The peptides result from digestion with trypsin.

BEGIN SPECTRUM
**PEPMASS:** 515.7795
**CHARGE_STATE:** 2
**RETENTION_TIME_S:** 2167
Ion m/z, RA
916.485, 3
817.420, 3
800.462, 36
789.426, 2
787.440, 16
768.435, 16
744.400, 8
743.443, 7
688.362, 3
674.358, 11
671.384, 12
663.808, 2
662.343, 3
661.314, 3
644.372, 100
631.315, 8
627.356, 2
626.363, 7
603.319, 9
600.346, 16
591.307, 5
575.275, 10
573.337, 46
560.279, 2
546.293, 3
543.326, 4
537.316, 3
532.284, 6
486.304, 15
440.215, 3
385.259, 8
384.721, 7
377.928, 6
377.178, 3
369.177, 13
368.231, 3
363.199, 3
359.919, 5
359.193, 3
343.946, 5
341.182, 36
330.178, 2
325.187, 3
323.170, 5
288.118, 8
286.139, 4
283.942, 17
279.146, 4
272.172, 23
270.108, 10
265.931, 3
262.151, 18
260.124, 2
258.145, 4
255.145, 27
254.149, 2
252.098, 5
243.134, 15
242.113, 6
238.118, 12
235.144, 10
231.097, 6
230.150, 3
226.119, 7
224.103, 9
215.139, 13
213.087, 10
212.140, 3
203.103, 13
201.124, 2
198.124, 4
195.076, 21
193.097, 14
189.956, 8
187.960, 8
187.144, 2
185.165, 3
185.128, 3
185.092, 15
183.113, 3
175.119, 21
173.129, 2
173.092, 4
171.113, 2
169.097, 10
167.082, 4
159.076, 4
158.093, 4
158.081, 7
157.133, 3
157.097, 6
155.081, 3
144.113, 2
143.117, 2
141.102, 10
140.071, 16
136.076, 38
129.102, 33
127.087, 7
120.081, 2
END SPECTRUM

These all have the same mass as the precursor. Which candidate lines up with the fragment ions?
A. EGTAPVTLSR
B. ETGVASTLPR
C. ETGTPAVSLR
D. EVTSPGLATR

B. Looking at matched b and y ions, we get 4 for A, 10 for B, 5 for C and 1 for D.

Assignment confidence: confident
Fragment ions:
mz,ion
175.119,y1
272.172,y2
385.259,y3
486.304,y4
573.337,y5
644.372,y6
743.443,y7
800.462,y8
231.097,b2
288.118,b3
158.093,y1-NH3
255.145,y2-NH3
368.231,y3-NH3
626.363,y6-H2O
213.087,b2-H2O
270.108,b3-H2O
369.177,b4-H2O
440.215,b5-H2O
203.103,a2
260.124,a3
258.145,int. TGV
359.193,int. VAST